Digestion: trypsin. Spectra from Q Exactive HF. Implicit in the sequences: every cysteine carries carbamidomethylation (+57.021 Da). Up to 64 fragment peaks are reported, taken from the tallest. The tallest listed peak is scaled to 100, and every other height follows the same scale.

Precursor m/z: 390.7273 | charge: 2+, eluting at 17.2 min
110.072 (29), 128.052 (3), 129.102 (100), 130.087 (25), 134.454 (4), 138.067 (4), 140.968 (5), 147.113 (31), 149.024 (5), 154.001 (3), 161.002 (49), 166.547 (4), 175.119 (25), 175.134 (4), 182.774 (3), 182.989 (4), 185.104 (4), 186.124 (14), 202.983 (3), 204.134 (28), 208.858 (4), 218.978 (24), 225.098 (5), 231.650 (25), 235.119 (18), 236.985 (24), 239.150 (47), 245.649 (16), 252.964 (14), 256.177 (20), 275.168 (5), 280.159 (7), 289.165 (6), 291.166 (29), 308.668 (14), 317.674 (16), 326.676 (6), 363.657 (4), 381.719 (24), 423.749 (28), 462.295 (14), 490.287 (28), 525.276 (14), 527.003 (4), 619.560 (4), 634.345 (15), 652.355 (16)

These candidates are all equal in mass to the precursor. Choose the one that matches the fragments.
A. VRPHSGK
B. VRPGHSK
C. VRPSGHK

It is A, VRPHSGK. The counts of b and y ions that match are 10 for A, 5 for B and 5 for C.

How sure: probable
Assignments:
Imm-H	110.07
y(1)-H2O+	129.10
y(1)-NH3+	130.09
y(1)+	147.11
y(2)-H2O+	186.12
y(2)+	204.13
int(HS)	225.10
int(PH)	235.12
b(2)-NH3+	239.15
b(4)++	245.65
b(2)+	256.18
b(5)-H2O++	280.16
b(5)++	289.17
y(3)+	291.17
b(6)-H2O++	308.67
b(6)++	317.67
prec-H2O++	381.72
a(4)+	462.30
b(4)+	490.29
y(5)+	525.28
b(6)+	634.35